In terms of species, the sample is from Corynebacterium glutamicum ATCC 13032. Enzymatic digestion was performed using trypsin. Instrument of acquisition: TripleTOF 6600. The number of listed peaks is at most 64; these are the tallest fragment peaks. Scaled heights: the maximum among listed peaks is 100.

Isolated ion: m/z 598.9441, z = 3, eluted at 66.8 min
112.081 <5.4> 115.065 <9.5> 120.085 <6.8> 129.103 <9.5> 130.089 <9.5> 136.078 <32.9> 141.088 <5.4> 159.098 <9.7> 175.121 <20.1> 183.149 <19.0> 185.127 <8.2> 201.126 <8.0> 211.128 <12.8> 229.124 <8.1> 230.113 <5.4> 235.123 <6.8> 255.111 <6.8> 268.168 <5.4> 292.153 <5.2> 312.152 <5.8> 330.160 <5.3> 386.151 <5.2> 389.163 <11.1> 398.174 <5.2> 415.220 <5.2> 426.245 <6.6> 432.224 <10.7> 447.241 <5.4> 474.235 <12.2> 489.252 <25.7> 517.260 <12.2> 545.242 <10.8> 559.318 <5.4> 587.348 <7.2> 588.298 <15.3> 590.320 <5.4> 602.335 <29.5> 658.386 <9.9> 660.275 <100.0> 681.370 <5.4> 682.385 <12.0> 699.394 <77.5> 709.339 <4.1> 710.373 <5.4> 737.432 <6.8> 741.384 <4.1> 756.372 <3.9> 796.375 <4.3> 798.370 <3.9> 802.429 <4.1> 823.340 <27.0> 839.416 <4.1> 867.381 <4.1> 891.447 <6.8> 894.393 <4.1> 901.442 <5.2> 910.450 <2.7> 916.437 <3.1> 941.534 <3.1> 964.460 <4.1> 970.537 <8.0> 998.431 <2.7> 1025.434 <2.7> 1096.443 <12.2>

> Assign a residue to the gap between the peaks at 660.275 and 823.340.
A residue mass of 163.063, that of tyrosine (Y), matches the observed gap of 163.065.

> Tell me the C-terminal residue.
R = arginine.

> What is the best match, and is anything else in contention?
DRMAADYASDPLGWAR [99%]

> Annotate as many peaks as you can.
y1 (175.12); y4 (489.25); y5 (602.34); y6 (699.39); y8 (901.44); b5 (545.24); b6 (660.28); b7 (823.34); b8 (894.39); b10 (1096.44); b2-17 (255.11); b3-17 (386.15); imm. Y (136.08)